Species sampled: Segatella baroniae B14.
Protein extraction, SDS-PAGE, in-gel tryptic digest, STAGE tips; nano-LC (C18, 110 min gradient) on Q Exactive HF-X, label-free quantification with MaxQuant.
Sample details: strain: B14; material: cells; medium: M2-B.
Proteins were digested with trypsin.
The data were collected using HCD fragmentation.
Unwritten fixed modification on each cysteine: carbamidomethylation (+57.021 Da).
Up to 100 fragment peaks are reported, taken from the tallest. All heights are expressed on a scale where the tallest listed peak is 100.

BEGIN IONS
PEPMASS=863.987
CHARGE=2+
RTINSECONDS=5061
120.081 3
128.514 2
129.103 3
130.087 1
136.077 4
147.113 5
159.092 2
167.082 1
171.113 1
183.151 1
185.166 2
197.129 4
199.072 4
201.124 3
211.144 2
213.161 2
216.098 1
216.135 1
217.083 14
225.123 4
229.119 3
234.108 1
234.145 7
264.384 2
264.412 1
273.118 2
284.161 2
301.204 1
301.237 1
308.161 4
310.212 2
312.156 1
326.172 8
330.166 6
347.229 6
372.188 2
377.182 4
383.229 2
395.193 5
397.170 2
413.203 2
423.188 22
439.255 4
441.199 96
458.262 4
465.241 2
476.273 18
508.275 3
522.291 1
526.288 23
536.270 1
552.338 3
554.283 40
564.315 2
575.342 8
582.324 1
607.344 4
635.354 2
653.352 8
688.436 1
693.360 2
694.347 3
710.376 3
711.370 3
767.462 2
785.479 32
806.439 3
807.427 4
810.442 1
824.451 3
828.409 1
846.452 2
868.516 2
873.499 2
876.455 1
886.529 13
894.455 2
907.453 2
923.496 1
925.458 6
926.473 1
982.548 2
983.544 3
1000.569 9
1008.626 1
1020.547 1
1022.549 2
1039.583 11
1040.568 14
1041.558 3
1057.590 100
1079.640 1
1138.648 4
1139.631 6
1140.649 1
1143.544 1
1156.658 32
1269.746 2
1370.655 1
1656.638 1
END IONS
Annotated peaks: y1 (147.11) | y2 (234.15) | y3 (347.23) | y4 (476.27) | y5 (575.34) | y7 (785.48) | y8 (886.53) | y9 (1000.57) | y10 (1057.59) | y11 (1156.66) | y12 (1269.75) | y1-H2O (129.10) | y1-NH3 (130.09) | y2-H2O (216.14) | y4-H2O (458.26) | y7-H2O (767.46) | y8-H2O (868.52) | y9-NH3 (983.54) | y10-H2O (1039.58) | y10-NH3 (1040.57) | y11-H2O (1138.65) | y11-NH3 (1139.63) | b2-NH3 (225.12) | b3-NH3 (326.17) | b4-NH3 (441.20) | b5-NH3 (554.28) | b6-NH3 (653.35) | b7-NH3 (710.38) | b9-NH3 (925.46) | PL-CO internal (183.15) | LV-CO internal (185.17) | TD-H2O internal (199.07) | LS internal (201.12) | PL internal (211.14) | LV internal (213.16) | NT internal (216.10) | TD internal (217.08) | DL internal (229.12) | GNT internal (273.12) | PLV internal (310.21) | ITD-H2O internal (312.16) | ITD internal (330.17) | VGNT internal (372.19) | PLVE internal (439.26) | PLVEL internal (552.34)
Likeliest peptide: QITDLVGNTPLVELSK
Est. probability: 0.90
PTMs: none; Theoretical neutral mass: 1725.9513 Da; Cleavages seen: 11 of 15; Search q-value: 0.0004; Source protein: Cysteine synthase (cysK, D8DV72); Residues whose order the peaks leave open: Q1-D4, P10-L11